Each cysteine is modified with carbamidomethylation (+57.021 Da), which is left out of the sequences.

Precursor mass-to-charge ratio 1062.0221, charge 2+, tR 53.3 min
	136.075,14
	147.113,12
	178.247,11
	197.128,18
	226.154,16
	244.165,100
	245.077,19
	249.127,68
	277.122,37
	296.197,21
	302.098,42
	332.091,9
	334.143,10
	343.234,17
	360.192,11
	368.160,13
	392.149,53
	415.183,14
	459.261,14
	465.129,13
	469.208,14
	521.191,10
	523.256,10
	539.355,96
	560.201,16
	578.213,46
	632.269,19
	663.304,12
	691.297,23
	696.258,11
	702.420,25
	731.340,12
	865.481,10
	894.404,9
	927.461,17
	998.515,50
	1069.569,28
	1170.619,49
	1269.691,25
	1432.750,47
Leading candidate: M[Dioxidation]LDEGIYVTGFYYPVVPK [0.90]
Modified residues: dioxidation on M1
Calculated monoisotopic mass: 2122.0333 Da
Precursor error: -1.7 ppm
Share of listed intensity explained: 85%
Bonds covered: 14 of 17
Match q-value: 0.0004
Protein: 2-amino-3-ketobutyrate coenzyme A ligase (kbl, A0A2G9II59)
Species: Prevotella intermedia
Neutral mass: 2122.030 Da
Residues the ladder does not order: M1-L2, G10-F11, P14-V15
Peak identities: 244.17: y2, 539.36: y5, 249.13: a2, 392.15: b3, 1170.62: y10, 1432.75: y12, 578.21: b5, 302.10: int DEG, 277.12: b2, 1069.57: y9, 1269.69: y11, 702.42: y6, 691.30: b6, 296.20: int PVV, 245.08: int DE, 197.13: int PV, 343.23: y3, 560.20: b5-H2O, 226.15: y2-H2O, 459.26: int YPVV, 136.08: imm(Y), 469.21: int TGFY, 415.18: int LDEG, 368.16: int GFY, 663.30: a6, 147.11: y1, 360.19: int YPV, 521.19: b4, 523.26: int YYPV, 865.48: y7

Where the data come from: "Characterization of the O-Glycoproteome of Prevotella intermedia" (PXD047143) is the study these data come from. This sample is of Prevotella intermedia ATCC 25611 = DSM 20706 origin. The sample: strain: ATCC 25611. Protease: trypsin. Tandem mass spectra were obtained on Orbitrap Fusion Lumos.